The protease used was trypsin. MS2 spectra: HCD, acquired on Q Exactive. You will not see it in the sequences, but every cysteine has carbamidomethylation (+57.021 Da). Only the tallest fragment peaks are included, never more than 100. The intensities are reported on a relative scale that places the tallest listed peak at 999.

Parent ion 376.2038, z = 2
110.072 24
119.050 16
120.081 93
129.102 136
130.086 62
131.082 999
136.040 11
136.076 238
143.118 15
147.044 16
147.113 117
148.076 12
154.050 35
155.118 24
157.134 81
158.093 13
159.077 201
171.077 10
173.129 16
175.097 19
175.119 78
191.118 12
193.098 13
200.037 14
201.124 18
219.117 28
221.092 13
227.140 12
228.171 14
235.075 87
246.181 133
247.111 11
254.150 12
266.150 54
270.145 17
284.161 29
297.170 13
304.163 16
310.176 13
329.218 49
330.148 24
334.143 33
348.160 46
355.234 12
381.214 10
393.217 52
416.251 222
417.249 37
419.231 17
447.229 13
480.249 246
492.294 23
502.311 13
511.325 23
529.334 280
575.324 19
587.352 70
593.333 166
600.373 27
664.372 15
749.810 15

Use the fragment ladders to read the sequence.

Converting the precursor at m/z 376.2038 (2+) to neutral mass gives 750.393 Da.

The y ladder begins at 19.018 (water plus a proton) and is read from the C-terminus:
y1 147.113: +128.095 = K
y2 246.181: +99.068 = V
y3 393.217: +147.036 = M(+15.99)
y4 480.249: +87.032 = S
y5 593.333: +113.084 = L/I
y6 664.372: +71.039 = A
Whole peptide (MH+) minus the last y ion: 87.03 = S

SALSM[Oxidation]VK is the matched peptide, and its calculated mass is 750.395 Da. The steps do not tell L from I, so the letters chosen there are not shown by the ladders.

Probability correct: 0.99
Annotation: 131.082: a2, 529.334: y5-CH4SO, 480.249: y4, 416.251: y4-CH4SO, 159.077: b2, 593.333: y5, 129.102: y1-H2O, 246.181: y2, 147.113: y1, 235.075: internal-SM[Oxidation], 130.086: y1-NH3, 393.217: y3, 329.218: y3-CH4SO, 348.160: internal-LSM[Oxidation], 334.143: internal-SM[Oxidation]V, 219.117: internal-M[Oxidation]V-CO, 600.373: y6-CH4SO, 330.148: internal-LSM[Oxidation]-H2O, 575.324: y5-H2O, 201.124: internal-LS, 173.129: internal-LS-CO, 664.372: y6, 228.171: y2-H2O, 297.170: y5^2+, 447.229: internal-LSM[Oxidation]V, 254.150: b3-H2O, 247.111: internal-M[Oxidation]V